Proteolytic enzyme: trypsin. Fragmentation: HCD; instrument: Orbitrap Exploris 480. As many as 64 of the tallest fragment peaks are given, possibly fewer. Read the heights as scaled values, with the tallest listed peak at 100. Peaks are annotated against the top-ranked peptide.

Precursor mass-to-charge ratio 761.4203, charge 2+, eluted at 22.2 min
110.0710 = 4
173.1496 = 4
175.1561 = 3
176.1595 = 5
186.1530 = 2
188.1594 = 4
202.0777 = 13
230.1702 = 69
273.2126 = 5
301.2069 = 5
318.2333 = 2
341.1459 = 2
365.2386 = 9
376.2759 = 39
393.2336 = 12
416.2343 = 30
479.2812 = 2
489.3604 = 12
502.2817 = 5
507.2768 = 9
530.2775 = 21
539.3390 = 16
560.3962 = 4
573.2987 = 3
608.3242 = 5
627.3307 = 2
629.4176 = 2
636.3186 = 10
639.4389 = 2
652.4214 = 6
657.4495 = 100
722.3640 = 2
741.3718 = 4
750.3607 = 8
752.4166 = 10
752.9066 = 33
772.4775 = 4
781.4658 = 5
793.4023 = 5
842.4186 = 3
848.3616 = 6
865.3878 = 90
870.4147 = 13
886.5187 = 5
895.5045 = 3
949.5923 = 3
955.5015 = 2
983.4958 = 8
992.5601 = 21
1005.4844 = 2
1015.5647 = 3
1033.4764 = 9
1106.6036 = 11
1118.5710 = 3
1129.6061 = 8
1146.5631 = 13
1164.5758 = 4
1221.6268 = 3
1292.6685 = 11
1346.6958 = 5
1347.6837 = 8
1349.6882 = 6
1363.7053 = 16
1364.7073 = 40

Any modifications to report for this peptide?
Yes; a TMT 6/10/11-plex tag on the N-terminus and a TMT 6/10/11-plex tag on K9.

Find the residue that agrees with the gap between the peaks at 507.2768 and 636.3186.
The two peaks differ by 129.0418; this matches glutamate (E), residue mass 129.0426.

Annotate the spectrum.
y1 +K[TMT6plex] (376.2759); y2 +L (489.3604); y3 +A (560.3962); y4 +P (657.4495); y5 +D (772.4775); y6 +N (886.5187); y7 +E (1015.5647); y8 +N (1129.6061); b1 +[TMT6plex]-Y (393.2336); b2 +N (507.2768); b3 +E (636.3186); b4 +N (750.3607); b5 +D (865.3878); b7 +PA (1033.4764); b8 +L (1146.5631); y4-H2O (639.4389); b5-NH3 (848.3616); a1 (365.2386); a2 (479.2812); a3 (608.3242); a4 (722.3640); a7 (1005.4844); a8 (1118.5710); parent-H2O++ (752.4166); parent-NH3++ (752.9066); intact tag (230.1702)

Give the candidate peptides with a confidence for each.
[TMT6plex]-YNENDPALK[TMT6plex]
Posterior probability: 0.99

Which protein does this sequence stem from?
N-acetylmuramoyl-L-alanine amidase (EG352_16990, A0AAD1DXR2, Chryseobacterium indologenes), residues 281 to 289 (shared; other genes: 1).

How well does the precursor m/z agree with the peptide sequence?
The calculated value is m/z 761.4193, and the resulting error is +1.3 ppm.

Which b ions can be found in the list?
b1, b2, b3, b4, b5, b7 and b8.